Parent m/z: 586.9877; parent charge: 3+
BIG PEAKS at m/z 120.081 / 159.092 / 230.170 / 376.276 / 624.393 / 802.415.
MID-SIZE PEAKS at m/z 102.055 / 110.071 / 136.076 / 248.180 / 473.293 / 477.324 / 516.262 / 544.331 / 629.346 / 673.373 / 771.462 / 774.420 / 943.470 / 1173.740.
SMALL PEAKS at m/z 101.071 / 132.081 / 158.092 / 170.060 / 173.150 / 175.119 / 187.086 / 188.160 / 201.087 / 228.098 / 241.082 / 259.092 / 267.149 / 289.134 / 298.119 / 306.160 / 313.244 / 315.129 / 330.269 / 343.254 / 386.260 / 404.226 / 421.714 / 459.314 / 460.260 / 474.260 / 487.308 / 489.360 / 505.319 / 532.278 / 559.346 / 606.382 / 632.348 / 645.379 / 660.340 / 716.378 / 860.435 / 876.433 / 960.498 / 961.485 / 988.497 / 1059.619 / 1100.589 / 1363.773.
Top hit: K(tmt)DAEEWFFTK(tmt) [0.98]
Explained intensity: 71%
Bond coverage: 8 of 9
Protein match: Keratin, type I cytoskeletal 14 (KRT14, P02533)
Taxon: Homo sapiens
Measured neutral mass: 1757.941 Da
Residues whose order the peaks leave open: K1-D2
Marked peaks: imm E 102.055, imm F 120.081, imm W 159.092, internal-AE 201.087, whole tag 230.170, internal-EE-H2O 241.082, internal-EE 259.092, a_1 330.269, y_1 376.276, y_2-H2O 459.314, b_2 473.293, y_2 477.324, b_3 544.331, y_3-H2O 606.382, y_3 624.393, a_4 645.379, b_4 673.373, y_4 771.462, a_5 774.420, b_5 802.415, a_6 960.498, b_6 988.497

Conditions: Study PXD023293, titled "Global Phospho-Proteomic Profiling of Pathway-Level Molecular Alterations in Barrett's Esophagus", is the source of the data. The sample was sourced from Homo sapiens. The sample: material: esophageal biopsy; multiplexed: Barrett's esophagus, paired adjacent normal and non-Barrett's control biopsies. Digestion: trypsin. The instrument used was Q Exactive HF-X. Peaks come from MaxQuant's processed lists, in which most multiply charged fragments are given as 1+.